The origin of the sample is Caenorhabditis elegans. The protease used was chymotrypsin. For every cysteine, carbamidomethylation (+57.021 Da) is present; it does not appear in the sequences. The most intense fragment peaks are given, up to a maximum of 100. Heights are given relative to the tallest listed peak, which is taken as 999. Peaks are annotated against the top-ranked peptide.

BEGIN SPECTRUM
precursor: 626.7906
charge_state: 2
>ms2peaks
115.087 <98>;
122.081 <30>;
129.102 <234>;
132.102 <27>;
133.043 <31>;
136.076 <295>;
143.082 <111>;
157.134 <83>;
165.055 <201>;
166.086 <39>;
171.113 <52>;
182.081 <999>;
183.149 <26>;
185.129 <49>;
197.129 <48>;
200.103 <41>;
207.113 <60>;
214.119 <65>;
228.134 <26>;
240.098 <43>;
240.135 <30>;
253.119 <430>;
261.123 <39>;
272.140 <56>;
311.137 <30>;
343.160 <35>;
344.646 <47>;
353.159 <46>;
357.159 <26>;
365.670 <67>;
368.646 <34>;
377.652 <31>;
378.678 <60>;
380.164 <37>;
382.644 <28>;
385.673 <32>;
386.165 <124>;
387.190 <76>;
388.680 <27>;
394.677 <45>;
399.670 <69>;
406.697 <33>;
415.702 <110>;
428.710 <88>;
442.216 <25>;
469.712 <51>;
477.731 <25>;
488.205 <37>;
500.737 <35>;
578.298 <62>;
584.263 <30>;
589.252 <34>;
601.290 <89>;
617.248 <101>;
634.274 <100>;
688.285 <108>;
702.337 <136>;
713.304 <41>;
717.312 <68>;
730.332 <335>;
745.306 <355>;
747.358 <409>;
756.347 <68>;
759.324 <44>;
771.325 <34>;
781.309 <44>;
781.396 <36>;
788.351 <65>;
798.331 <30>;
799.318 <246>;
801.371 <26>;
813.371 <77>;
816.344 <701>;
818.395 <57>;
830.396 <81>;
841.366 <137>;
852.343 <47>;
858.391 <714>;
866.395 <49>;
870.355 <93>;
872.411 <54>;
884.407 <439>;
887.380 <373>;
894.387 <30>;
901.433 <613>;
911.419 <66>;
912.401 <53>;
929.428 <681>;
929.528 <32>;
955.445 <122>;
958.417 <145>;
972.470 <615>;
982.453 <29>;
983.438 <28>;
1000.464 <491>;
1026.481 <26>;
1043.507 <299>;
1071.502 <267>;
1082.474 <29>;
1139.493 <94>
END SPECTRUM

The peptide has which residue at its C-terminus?
Residue: tyrosine (Y).

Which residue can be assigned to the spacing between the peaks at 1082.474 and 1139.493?
Difference 57.019, in line with glycine (G) (residue mass 57.021).

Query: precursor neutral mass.
Neutral mass: 1251.567 Da; formula: (m/z − 1.00728) × 2.

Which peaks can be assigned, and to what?
182.081 -> y1+, 858.391 -> b7+, 929.428 -> b8+, 972.470 -> a9+, 901.433 -> a8+, 1000.464 -> b9+, 253.119 -> y2+, 730.332 -> b6+, 1043.507 -> a10+, 136.076 -> Y immonium, 1071.502 -> b10+, 841.366 -> b7-NH3+, 702.337 -> a6+, 1139.493 -> y10+, 601.290 -> b5+, 830.396 -> a7+, 365.670 -> b6++, 911.419 -> b8-H2O+, 214.119 -> int(AAA), 912.401 -> b8-NH3+, 171.113 -> b2+, 713.304 -> b6-NH3+, 488.205 -> int(GCRN), 500.737 -> b9++, 133.043 -> C(cam) immonium, 584.263 -> b5-NH3+, 982.453 -> b9-H2O+, 1082.474 -> y9+, 983.438 -> b9-NH3+, 357.159 -> b6-NH3++

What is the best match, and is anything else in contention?
IGCRNEQAAAY - 0.99

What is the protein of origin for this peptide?
2-hydroxyacyl-CoA lyase (hacl-1, Q17474), residues 113 to 123.

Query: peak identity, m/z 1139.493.
Peak m/z 1139.493 -> y10+: the last 10 residues (GCRNEQAAAY), charge 1+.

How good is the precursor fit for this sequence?
Referenced to the computed m/z of 626.7906, the error is 0.0 ppm.

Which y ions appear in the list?
y1, y2, y9 and y10.